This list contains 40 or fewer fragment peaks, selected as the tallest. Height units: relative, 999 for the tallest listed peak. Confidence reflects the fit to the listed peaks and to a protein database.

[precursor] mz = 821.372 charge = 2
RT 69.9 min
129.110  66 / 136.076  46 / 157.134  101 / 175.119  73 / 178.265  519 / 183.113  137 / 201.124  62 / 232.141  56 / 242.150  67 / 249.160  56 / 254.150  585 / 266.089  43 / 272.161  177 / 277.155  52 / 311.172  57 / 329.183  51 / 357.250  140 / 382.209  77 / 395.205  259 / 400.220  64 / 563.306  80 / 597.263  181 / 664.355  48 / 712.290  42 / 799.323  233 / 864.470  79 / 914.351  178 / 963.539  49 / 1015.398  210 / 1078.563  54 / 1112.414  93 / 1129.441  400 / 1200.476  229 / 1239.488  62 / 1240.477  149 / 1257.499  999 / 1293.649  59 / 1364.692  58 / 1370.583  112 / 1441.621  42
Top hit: ISAIGANTDSDSDYGR, near certain
Modifications: none; Formula: C66H104N20O29; From protein: Probable NADH dehydrogenase/NADH dehydrogenase (Ubiquinone) protein (RHE_CH00312, Q2KDF2); Observed mass: 1640.729 Da; Peptide ends: one end was not made by the enzyme
Annotation: Y immonium 136.076, y1 175.119, b2-H2O 183.113, b2 201.124, y2 232.141, internal-AIG 242.150, b3-H2O 254.150, b3 272.161, internal-SAIG 329.183, y3 395.205, y5 597.263, y6 712.290, y7 799.323, y8 914.351, y9 1015.398, y10-NH3 1112.414, y10 1129.441, y11 1200.476, y12-H2O 1239.488, y12-NH3 1240.477, y12 1257.499, y13 1370.583, y14 1441.621

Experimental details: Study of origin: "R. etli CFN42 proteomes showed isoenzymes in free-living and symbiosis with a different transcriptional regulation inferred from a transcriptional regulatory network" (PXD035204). Sample source (organism): Rhizobium etli CFN 42. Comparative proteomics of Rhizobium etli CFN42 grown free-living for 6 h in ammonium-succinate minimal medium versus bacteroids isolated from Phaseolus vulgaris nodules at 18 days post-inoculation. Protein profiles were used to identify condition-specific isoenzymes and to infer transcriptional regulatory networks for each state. The sample: strain: CFN42; material: free-living cells; setting: free-living culture; time: 6 h growth; medium: minimal medium with ammonium chloride and succinate. Cleavage enzyme: trypsin. Measured on LTQ (HCD).